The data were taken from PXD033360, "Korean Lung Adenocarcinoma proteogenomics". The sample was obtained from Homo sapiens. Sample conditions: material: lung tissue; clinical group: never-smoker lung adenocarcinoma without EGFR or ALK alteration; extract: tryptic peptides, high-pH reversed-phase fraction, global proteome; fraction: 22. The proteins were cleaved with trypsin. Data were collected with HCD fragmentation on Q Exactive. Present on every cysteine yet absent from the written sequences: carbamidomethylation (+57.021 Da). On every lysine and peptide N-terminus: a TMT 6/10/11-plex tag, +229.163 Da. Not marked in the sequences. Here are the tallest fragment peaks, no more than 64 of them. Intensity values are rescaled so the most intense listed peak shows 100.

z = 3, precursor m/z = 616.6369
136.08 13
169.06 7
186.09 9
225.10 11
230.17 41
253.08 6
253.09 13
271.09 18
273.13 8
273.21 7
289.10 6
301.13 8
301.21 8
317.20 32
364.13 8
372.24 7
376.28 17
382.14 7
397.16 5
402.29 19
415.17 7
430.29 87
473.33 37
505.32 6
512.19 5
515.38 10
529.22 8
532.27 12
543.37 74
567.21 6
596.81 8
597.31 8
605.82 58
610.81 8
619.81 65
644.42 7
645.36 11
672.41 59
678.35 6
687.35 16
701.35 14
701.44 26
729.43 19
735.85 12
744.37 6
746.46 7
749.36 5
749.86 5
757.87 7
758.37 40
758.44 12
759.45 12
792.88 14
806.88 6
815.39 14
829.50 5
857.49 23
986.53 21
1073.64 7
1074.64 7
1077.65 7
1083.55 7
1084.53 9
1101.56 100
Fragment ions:
| m/z | ion |
|---|---|
| 1101.56 | b8 |
| 430.29 | b2 |
| 543.37 | b3 |
| 619.81 | b9^2 |
| 672.41 | b4 |
| 230.17 | whole tag |
| 758.37 | b11^2 |
| 317.20 | b1 |
| 701.44 | a5 |
| 857.49 | b6 |
| 986.53 | b7 |
| 402.29 | a2 |
| 729.43 | b5 |
| 815.39 | b12^2 |
| 701.35 | b10^2 |
| 253.09 | internal DH |
| 136.08 | imm. Y |
| 225.10 | internal DH-28 |
| 515.38 | a3 |
| 1084.53 | b8-17 |
| 186.09 | internal GQ |
| 364.13 | internal EDH-18 |
| 610.81 | b9-18^2 |
| 273.13 | internal HY-28 |
| 301.13 | internal HY |
| 529.22 | internal HYNN |
| 382.14 | internal EDH |
| 1083.55 | b8-18 |
| 415.17 | internal HYN |
| 644.42 | a4 |
| 806.88 | b12-17^2 |
| 749.86 | b11-17^2 |
| 749.36 | b11-18^2 |
| 829.50 | a6 |
Putative peptide: SLLEGQEDHYNNLS - 99%
Mods: only the fixed ones | Theoretical neutral mass: 1846.8900 Da | Precursor mass error: -0.6 ppm | Explained intensity: 70% | Bonds covered: 12 of 13 | Protein match: Keratin, type I cytoskeletal 19 (KRT19, P08727) | Location: 382-395 | Precursor neutral mass: 1846.889 Da | Cleavage: one end was not made by the enzyme | Order not fixed by the main ion series: L13-S14